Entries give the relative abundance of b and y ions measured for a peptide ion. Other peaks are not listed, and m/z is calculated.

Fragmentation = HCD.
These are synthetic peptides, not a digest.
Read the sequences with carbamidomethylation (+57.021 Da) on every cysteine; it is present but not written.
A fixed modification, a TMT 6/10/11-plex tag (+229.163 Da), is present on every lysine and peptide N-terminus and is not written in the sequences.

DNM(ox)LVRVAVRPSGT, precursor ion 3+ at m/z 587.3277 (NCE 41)
120.066	32	y1
177.087	16	y2
264.119	5	y3
345.197	78	b1
361.172	68	y4
459.240	100	b2
471.778	8	y9++
487.768	11	b6++
517.273	16	y5
521.312	22	y10++
537.302	5	b7++
572.821	22	b8++
577.854	27	y11++
606.275	43	b3
616.341	30	y6
622.355	14	b9++
687.378	76	y7
786.447	70	y8

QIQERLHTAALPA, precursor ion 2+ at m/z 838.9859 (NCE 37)
187.108	45	y2
300.192	3	y3
358.229	13	b1
471.313	4	b2
499.303	1	b6++
567.833	9	b7++
599.371	3	b3
618.357	13	b8++
653.875	56	b9++
689.394	100	b10++
728.414	3	b4
745.936	34	b11++
794.462	1	b12++
884.515	2	b5
949.558	2	y9
1206.659	2	y11
1306.743	1	b9
1319.743	3	y12
1377.780	3	b10
1490.864	3	b11

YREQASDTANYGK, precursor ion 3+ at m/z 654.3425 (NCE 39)
275.171	6	b2++
298.684	2	y3++
339.692	7	b3++
376.276	16	y1
393.234	3	b1
403.722	6	b4++
433.297	69	y2
439.240	5	b5++
482.756	5	b6++
540.270	100	b7++
590.793	23	b8++
596.361	29	y3
626.312	15	b9++
678.377	4	b3
683.333	23	b10++
710.403	18	y4
764.865	2	b11++
781.441	8	y5
793.376	1	b12++
877.473	1	b5
882.488	11	y6
1079.532	6	b7
1180.580	2	b8
1251.617	1	b9
1365.660	2	b10

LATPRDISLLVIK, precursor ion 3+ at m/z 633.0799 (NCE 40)
343.254	27	b1
376.276	100	y1
384.750	11	b5++
414.291	22	b2
442.264	43	b6++
489.360	97	y2
515.339	59	b3
542.322	16	b8++
588.428	73	y3
598.864	32	b9++
655.406	65	b10++
691.950	11	y10++
701.512	43	y4
704.940	46	b11++
742.474	5	y11++
761.482	11	b12++
777.993	19	y12++
814.596	14	y5
883.520	5	b6
901.628	22	y6
1014.712	11	y7
1083.636	5	b8
1129.739	5	y8
1196.720	11	b9
1309.804	19	b10
1382.893	5	y10
1408.873	14	b11
1521.957	5	b12

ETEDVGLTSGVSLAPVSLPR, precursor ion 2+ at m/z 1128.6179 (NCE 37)
175.119	6	y1
272.172	19	y2
359.213	32	b1
385.256	5	y3
460.260	12	b2
472.288	8	y4
589.303	17	b3
668.409	26	y6
704.330	100	b4
739.446	12	y7
803.398	23	b5
852.530	4	y8
860.420	25	b6
939.562	12	y9
973.504	16	b7
1038.631	3	y10
1074.552	8	b8
1095.652	9	y11
1161.584	3	b9
1182.684	11	y12
1218.605	5	b10
1283.732	15	y13
1317.674	4	b11
1396.816	4	y14
1404.706	3	b12
1453.837	16	y15
1517.790	2	b13
1552.906	11	y16
1588.827	2	b14
1667.933	2	y17
1898.023	1	y19

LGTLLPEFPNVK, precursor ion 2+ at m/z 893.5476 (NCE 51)
343.254	42	b1
376.276	27	y1
400.276	65	b2
475.344	10	y2
501.323	100	b3
589.387	5	y3
614.407	31	b4
686.440	10	y4
727.492	10	b5
833.508	1	y5
953.587	1	b7

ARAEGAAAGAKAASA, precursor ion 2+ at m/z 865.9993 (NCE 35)
301.207	5	b1
457.308	18	b2
528.346	10	b3
657.388	30	b4
676.419	15	y5
706.922	100	b11++
715.899	8	y14++
742.441	86	b12++
747.456	8	y6
777.959	69	b13++
785.447	8	b6
804.478	13	y7
821.475	63	b14++
856.484	9	b7
875.515	16	y8
927.521	9	b8
946.552	10	y9
1055.579	7	b10
1074.610	22	y11
1274.690	14	y13